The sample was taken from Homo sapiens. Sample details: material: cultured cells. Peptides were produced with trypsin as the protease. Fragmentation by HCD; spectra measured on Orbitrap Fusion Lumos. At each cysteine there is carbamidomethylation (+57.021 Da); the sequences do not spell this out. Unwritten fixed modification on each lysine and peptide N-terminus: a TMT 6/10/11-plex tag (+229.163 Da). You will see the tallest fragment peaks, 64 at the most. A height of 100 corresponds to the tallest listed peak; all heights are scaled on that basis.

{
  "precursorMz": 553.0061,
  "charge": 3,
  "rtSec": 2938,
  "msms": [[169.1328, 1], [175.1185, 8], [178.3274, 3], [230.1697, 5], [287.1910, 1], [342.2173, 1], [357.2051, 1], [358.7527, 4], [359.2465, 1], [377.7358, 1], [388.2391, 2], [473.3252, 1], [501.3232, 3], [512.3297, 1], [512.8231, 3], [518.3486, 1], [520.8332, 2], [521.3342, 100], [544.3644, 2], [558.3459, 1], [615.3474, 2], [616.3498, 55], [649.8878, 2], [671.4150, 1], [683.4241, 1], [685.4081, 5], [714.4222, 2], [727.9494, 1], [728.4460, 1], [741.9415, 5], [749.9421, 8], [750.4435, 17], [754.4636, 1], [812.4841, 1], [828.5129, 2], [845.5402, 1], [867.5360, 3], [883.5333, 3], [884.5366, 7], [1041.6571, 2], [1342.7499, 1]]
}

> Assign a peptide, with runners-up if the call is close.
* GTLDPVEKALR, high

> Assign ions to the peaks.
175.1185: y1 | 230.1697: intact tag | 287.1910: b1 | 342.2173: y3-NH3 | 358.7527: y4++ | 388.2391: b2 | 473.3252: a3 | 501.3232: b3 | 512.3297: y7-H2O++ | 512.8231: y7-NH3++ | 521.3342: y7++ | 558.3459: int(EKA) | 616.3498: b4 | 649.8878: b8++ | 683.4241: int(PVEK) | 685.4081: b9++ | 754.4636: int(PVEKA) | 828.5129: y5-NH3 | 845.5402: y5 | 1041.6571: y7

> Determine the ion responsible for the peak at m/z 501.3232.
That's b3 at m/z 501.3232, in other words the first 3 residues (GTL), charge 1+.

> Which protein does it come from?
Heat shock cognate 71 kDa protein (HSPA8, P11142), residues 312 to 322.

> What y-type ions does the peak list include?
y1, y4, y5 and y7.

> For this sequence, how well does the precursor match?
Referenced to the computed m/z of 553.0065, the error is -0.7 ppm.